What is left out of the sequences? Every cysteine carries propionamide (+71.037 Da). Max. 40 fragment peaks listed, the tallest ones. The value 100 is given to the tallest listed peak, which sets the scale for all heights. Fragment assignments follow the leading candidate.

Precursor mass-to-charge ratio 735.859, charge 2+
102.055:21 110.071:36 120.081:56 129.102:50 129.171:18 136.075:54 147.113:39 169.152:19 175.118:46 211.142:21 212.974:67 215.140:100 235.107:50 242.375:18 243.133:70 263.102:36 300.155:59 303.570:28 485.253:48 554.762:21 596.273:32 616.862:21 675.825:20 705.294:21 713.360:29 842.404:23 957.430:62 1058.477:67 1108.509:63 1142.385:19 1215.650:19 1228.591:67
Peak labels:
* 175.118 = y1+
* 485.253 = y3+
* 713.360 = y5+
* 842.404 = y6+
* 957.430 = y7+
* 1058.477 = y8+
* 1228.591 = y10+
* 243.133 = b2+
* 300.155 = b3+
* 215.140 = a2+
* 235.107 = internal-N(+0.98)F-CO
* 263.102 = internal-N(+0.98)F
* 102.055 = immonium E
* 120.081 = immonium F
* 136.075 = immonium Y
Sequences that fit:
#1 LEGLTDEIN(+0.98)FYR | 98%
PTMs: deamidation on N9
Elemental formula: C66H99N15O23
Residues the ladder does not order: L1-E2, I8-N9, F10-Y11

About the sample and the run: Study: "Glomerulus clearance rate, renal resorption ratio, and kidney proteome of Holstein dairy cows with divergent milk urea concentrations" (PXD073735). Sample origin: Bos taurus. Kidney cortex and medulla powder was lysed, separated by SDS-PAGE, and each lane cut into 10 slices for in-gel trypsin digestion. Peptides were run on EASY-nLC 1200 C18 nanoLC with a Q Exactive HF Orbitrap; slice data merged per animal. Recorded for this sample: strain: German Holstein; material: kidney cortex and medulla; medium: total mixed ration, 15% crude protein. The enzyme used for digestion was trypsin. The spectra were recorded on Q Exactive HF.